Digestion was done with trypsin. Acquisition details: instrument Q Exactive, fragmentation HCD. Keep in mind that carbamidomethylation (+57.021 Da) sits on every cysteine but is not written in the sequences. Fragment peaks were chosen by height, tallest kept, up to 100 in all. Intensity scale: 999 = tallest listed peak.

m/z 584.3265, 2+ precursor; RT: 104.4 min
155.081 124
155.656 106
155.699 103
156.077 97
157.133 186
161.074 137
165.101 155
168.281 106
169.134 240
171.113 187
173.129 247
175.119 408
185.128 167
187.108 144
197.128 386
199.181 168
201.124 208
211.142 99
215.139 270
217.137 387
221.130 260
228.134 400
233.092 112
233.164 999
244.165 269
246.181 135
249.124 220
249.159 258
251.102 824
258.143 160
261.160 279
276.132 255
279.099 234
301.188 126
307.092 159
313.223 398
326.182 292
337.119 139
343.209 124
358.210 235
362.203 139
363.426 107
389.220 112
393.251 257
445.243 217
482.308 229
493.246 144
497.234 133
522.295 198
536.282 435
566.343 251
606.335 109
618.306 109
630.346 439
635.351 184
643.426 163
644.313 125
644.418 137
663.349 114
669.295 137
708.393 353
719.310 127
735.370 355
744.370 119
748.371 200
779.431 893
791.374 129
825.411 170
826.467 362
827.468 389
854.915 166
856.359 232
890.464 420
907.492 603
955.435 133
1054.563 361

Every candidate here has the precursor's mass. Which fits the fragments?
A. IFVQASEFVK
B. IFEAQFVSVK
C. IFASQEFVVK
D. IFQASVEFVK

D
Matched b and y fragment ions: 6 for A, 4 for B, 4 for C and 9 for D.

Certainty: firm, 99%
Peak assignments:
| m/z | ion |
|---|---|
| 246.181 | y2 |
| 393.251 | y3 |
| 522.295 | y4 |
| 708.393 | y6 |
| 779.431 | y7 |
| 907.492 | y8 |
| 1054.563 | y9 |
| 261.160 | b2 |
| 389.220 | b3 |
| 890.464 | y8-17 |
| 445.243 | y8-18(2+) |
| 233.164 | a2 |
| 258.143 | int. ASV |